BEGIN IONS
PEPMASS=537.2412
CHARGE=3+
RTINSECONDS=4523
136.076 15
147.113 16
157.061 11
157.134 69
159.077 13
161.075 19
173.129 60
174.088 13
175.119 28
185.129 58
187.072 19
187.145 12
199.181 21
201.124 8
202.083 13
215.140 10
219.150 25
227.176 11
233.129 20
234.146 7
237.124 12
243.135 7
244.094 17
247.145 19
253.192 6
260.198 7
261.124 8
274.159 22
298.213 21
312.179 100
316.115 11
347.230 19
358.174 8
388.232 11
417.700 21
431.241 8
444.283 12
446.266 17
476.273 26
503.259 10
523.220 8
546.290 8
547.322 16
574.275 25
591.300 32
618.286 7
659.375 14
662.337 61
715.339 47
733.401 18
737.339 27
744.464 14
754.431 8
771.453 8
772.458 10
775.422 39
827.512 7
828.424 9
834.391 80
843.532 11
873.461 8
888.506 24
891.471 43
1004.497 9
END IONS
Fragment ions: 312.179 y2, 834.391 y6, 175.119 y1, 737.339 y5, 574.275 y4, 417.700 y6++, 244.094 DAG internal, 136.076 Y immonium, 174.088 a2, 202.083 b2, 1004.497 y8, 523.220 PYFD internal
Interpretation: NSSMDAGLPYFDHR
Estimated probability: 0.99
Alternative assignments: nothing close
Modifications: none | Elemental formula: C69H100N20O23S | Bonds covered: 7 of 13 | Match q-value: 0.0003 | From protein: Peptidase S8/S53 domain-containing protein (HMPREF0397_0469, D5RB84) | Location: 347-360 | Taxon: Fusobacterium nucleatum | Neutral mass: 1608.702 Da | Order taken from the database: N1-S2, S3-A6, G7-L8, F11-D12
Apparently also in the isolation window: ALLLADESLK [z=2] - 147.113 y1, 185.129 b2, 260.198 y2, 298.213 b3, 347.230 y3, 476.273 y4, 591.300 y5, 662.337 y6, 775.422 y7, 888.506 y8

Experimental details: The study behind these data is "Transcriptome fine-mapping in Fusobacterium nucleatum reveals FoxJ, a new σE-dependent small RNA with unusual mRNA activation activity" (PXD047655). Organism(s): Fusobacterium nucleatum subsp. nucleatum ATCC 23726. Conditions of this sample: strain: ATCC 23726; material: cells; genome: NZ_CP028109.1. Digestion protease: trypsin. Instrument: Orbitrap Fusion; fragmentation: HCD.